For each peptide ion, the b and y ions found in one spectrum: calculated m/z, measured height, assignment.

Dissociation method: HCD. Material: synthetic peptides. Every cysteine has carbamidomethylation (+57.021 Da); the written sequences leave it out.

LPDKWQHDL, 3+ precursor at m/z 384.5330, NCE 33
132.102 (26)(y1) 247.129 (19)(y2) 384.188 (100)(y3) 413.714 (10)(y6²⁺) 471.227 (12)(y7²⁺)
510.749 (3)(b8²⁺) 512.246 (13)(y4) 519.754 (21)(y8²⁺) 698.326 (29)(y5) 826.421 (22)(y6)
941.448 (31)(y7)

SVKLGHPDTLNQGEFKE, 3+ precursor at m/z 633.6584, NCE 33
148.060 (31)(y1) 187.108 (56)(b2) 276.155 (75)(y2) 311.687 (10)(b6²⁺) 315.203 (7)(b3)
417.727 (42)(b8²⁺) 423.224 (62)(y3) 428.287 (20)(b4) 468.251 (19)(b9²⁺) 485.308 (7)(b5)
524.793 (7)(b10²⁺) 552.266 (11)(y4) 581.814 (26)(b11²⁺) 609.288 (52)(y5) 622.367 (100)(b6)
639.304 (51)(y11²⁺) 645.844 (31)(b12²⁺) 674.354 (24)(b13²⁺) 707.833 (11)(y12²⁺) 736.344 (15)(y13²⁺)
737.346 (20)(y6) 738.876 (29)(b14²⁺) 792.886 (33)(y14²⁺) 812.410 (8)(b15²⁺) 851.389 (45)(y7)
856.934 (83)(y15²⁺) 935.495 (6)(b9) 964.473 (13)(y8) 1048.579 (11)(b10) 1065.521 (24)(y9)
1162.621 (15)(b11) 1180.548 (12)(y10) 1277.601 (39)(y11) 1290.680 (13)(b12) 1476.744 (3)(b14)

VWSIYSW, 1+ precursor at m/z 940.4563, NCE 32
205.097 (24)(y1) 286.155 (100)(b2) 292.129 (53)(y2) 373.187 (90)(b3) 455.193 (15)(y3)
486.271 (12)(b4)

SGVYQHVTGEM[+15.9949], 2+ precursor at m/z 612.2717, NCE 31
145.061 (7)(b2) 166.053 (100)(y1) 244.129 (33)(b3) 295.096 (7)(y2) 352.117 (19)(y3)
453.165 (19)(y4) 490.711 (7)(y8²⁺) 552.233 (5)(y5) 672.310 (20)(b6) 689.292 (16)(y6)
771.378 (22)(b7) 872.426 (21)(b8) 929.448 (11)(b9) 980.414 (40)(y8) 1058.490 (33)(b10)

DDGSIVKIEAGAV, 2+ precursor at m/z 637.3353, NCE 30
118.086 (100)(y1) 189.123 (60)(y2) 231.061 (72)(b2) 246.145 (21)(y3) 288.083 (45)(b3)
317.182 (12)(y4) 375.115 (66)(b4) 446.225 (5)(y5) 479.248 (4)(b9²⁺) 488.199 (22)(b5)
543.277 (10)(b11²⁺) 559.309 (6)(y6) 587.267 (23)(b6) 687.404 (58)(y7) 715.362 (4)(b7)
786.472 (88)(y8) 828.446 (20)(b8) 899.556 (34)(y9) 957.489 (32)(b9) 986.588 (5)(y10)
1028.526 (14)(b10) 1043.609 (10)(y11) 1085.547 (43)(b11) 1156.584 (21)(b12)

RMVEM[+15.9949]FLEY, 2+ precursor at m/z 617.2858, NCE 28
182.081 (49)(y1) 288.149 (1)(b2) 311.124 (10)(y2) 332.151 (28)(b5²⁺) 387.217 (6)(b3)
405.685 (11)(b6²⁺) 424.208 (2)(y3) 462.228 (7)(b7²⁺) 516.260 (8)(b4) 526.749 (2)(b8²⁺)
663.295 (53)(b5) 810.364 (100)(b6) 923.448 (69)(b7) 1052.490 (60)(b8)

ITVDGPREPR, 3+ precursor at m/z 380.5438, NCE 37
175.119 (28)(y1) 215.139 (3)(b2) 272.172 (100)(y2) 327.688 (2)(y5²⁺) 356.198 (77)(y6²⁺)
401.214 (5)(y3) 413.712 (4)(y7²⁺) 463.246 (9)(y8²⁺) 513.770 (22)(y9²⁺) 711.390 (1)(y6)
826.417 (1)(y7)

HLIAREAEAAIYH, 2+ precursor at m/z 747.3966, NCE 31
156.077 (100)(y1) 251.150 (11)(b2) 319.140 (65)(y2) 364.234 (2)(b3) 432.224 (7)(y3)
460.751 (2)(b8²⁺) 496.270 (12)(b9²⁺) 503.261 (3)(y4) 531.788 (46)(b10²⁺) 588.330 (20)(b11²⁺)
622.325 (2)(y11²⁺) 669.862 (8)(b12²⁺) 678.867 (2)(y12²⁺) 791.452 (1)(b7) 920.495 (6)(b8)
991.532 (4)(b9) 1062.569 (26)(b10) 1130.559 (2)(y10) 1175.653 (48)(b11) 1243.643 (7)(y11)
1338.716 (41)(b12) 1356.727 (3)(y12)

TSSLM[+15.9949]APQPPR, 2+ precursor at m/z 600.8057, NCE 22
175.119 (3)(y1) 189.087 (8)(b2) 272.172 (4)(y2) 276.119 (6)(b3) 369.224 (79)(y3)
389.203 (12)(b4) 406.708 (11)(y7²⁺) 463.250 (19)(y8²⁺) 497.283 (4)(y4) 506.766 (47)(y9²⁺)
536.238 (21)(b5) 550.282 (8)(y10²⁺) 594.336 (100)(y5) 607.276 (29)(b6) 665.373 (59)(y6)
812.408 (59)(y7) 832.387 (40)(b8) 925.492 (7)(y8) 929.440 (3)(b9) 1012.524 (14)(y9)

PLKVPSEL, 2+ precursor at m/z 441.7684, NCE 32
132.102 (55)(y1) 211.144 (24)(b2) 261.145 (5)(y2) 268.184 (3)(b5²⁺) 311.700 (11)(b6²⁺)
339.239 (28)(b3) 348.177 (8)(y3) 376.221 (18)(b7²⁺) 438.307 (61)(b4) 445.229 (100)(y4)
535.360 (3)(b5) 544.298 (15)(y5) 622.392 (6)(b6) 672.393 (27)(y6) 751.435 (15)(b7)
785.477 (24)(y7)

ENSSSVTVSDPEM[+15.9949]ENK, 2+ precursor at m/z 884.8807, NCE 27
147.113 (2)(y1) 244.093 (13)(b2) 261.156 (4)(y2) 331.125 (7)(b3) 390.198 (2)(y3)
418.157 (5)(b4) 505.189 (6)(b5) 537.234 (8)(y4) 604.257 (6)(b6) 705.305 (4)(b7)
763.329 (87)(y6) 804.373 (4)(b8) 878.356 (22)(y7) 965.388 (93)(y8) 1006.432 (2)(b10)
1064.456 (39)(y9) 1165.504 (100)(y10) 1264.573 (22)(y11) 1351.605 (18)(y12) 1438.637 (10)(y13)